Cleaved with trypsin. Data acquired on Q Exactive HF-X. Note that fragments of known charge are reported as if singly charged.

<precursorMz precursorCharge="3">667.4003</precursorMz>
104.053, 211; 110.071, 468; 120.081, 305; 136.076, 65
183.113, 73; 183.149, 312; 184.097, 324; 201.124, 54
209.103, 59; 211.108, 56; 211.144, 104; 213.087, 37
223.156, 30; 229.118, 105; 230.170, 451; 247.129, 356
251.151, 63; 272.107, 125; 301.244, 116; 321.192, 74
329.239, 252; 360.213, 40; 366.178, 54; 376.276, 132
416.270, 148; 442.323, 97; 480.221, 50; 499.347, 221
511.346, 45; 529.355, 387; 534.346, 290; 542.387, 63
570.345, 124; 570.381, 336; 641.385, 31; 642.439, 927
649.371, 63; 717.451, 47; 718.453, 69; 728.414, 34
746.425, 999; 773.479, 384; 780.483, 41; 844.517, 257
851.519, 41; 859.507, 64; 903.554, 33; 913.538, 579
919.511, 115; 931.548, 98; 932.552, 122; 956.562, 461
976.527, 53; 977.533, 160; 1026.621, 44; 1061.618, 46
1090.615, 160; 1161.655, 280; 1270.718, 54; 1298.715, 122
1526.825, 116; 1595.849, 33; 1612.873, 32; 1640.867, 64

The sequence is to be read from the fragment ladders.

Precursor neutral mass is 1999.179 Da (m/z 667.4003, charge state 3+).

y ladder, read from the C-terminal end, beginning with water plus a proton (19.018):
y ion 534.346: +515.328 = an unread stretch
y ion 649.371: +115.025 = D
y ion 746.425: +97.054 = P
y ion 859.507: +113.082 = L/I
y ion 956.562: +97.055 = P
What is left from the last y ion to MH+: 1043.62 = an unread stretch

b ions, from the N-terminus, starting at a proton (1.007):
b1 329.239: +328.232 = V with the terminal +229.16
b2 416.270: +87.031 = S
b3 529.355: +113.085 = L/I
b4 642.439: +113.084 = L/I
b5 773.479: +131.040 = M
b6 844.517: +71.038 = A
b7 931.548: +87.031 = S

From b 931.548, y 956.562 and the neutral mass: 113.08 = L/I

These steps get as far as (tmt)-VSLLMASLPLPD{515.328}, leaving the gaps open. L is written for L/I.

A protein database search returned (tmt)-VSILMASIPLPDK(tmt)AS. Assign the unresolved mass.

515.328 Da is K(tmt)AS, whose residues add up to 515.327.
Whole peptide: calculated 1999.179 Da, measured 1999.179.

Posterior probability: 0.99
Matched peaks:
104.05	imm. M
183.11	int SI-H2O
183.15	int IP-CO
201.12	int SI
211.14	int IP
213.09	int PD
230.17	intact tag
301.24	a1
329.24	b1
416.27	b2
511.35	b3-H2O
529.36	b3
534.35	y3
570.35	int PDK(tmt)
641.39	int PDK(tmt)A
642.44	b4
649.37	y4
728.41	y5-H2O
746.43	y5
773.48	b5
780.48	int PLPDK(tmt)
844.52	b6
851.52	int PLPDK(tmt)A
859.51	y6
903.55	b13-H2O 2+
913.54	b7-H2O
931.55	b7
956.56	y7
1026.62	b8-H2O